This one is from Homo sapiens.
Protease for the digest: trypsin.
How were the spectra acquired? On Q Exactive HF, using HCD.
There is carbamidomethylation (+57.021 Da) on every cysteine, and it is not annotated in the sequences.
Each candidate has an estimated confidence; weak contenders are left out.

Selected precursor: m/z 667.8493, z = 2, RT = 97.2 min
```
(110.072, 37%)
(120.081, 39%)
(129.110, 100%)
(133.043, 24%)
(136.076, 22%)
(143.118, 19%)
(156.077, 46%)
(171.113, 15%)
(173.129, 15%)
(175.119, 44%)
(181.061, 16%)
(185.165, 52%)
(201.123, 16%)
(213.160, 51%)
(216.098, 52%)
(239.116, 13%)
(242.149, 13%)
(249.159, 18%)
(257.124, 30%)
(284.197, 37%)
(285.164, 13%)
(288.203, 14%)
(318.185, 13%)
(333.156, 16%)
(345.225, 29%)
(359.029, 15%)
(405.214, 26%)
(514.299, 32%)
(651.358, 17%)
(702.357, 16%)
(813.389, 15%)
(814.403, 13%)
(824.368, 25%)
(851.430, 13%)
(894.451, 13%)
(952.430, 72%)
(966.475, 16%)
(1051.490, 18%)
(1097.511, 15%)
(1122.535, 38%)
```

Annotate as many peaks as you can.
952.43 y9; 185.17 a2; 213.16 b2; 175.12 y1; 120.08 F immonium; 1122.54 y11; 284.20 b3; 345.23 y3; 824.37 y7; 133.04 C(cam) immonium; 1051.49 y10; 333.16 int GAGF; 288.20 y2

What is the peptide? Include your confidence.
IVAVGAGFCDGLR [0.99]

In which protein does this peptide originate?
Glycerol-3-phosphate dehydrogenase 1-like protein (GPD1L, Q8N335), residues 208 to 220.

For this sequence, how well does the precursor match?
That is an error of +2.1 ppm, since the calculated m/z is 667.8479.